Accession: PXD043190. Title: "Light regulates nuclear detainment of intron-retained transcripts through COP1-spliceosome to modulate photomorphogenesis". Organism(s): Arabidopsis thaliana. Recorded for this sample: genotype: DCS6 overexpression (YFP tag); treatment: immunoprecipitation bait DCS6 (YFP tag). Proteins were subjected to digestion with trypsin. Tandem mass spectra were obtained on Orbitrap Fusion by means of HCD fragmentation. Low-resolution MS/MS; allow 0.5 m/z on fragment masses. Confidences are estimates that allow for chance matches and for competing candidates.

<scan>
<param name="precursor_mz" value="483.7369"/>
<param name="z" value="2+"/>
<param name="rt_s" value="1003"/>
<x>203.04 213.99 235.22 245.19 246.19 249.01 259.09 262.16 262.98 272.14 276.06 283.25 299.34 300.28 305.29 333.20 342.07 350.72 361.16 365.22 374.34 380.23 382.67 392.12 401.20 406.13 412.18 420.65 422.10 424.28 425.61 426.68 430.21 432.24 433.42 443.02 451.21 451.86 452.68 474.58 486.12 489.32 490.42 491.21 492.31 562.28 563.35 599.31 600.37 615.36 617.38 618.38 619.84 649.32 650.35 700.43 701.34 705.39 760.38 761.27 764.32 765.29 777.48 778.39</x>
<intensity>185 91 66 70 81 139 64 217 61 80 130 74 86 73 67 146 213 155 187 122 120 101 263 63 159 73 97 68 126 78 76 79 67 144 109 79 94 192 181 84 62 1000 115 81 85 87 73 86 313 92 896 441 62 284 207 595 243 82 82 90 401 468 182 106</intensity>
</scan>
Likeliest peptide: TTM(ox)QGAVSR, probability 99%
Elemental formula: C37H67N13O15S
Calculated monoisotopic mass: 965.4600 Da
Error: -0.8 ppm
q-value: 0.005
Precursor neutral mass: 965.459 Da
Order not fixed by the main ion series: S8-R9
Marked peaks:
203.04	b(2)
262.16	y(2)
361.16	y(3)
382.67	y(7)^2
432.24	y(4)
474.58	prec-H2O^2
489.32	y(5)
490.42	y(5) 13C
599.31	y(6)-H2O
617.38	y(6)
618.38	y(6) 13C
705.39	b(7)
764.32	y(7)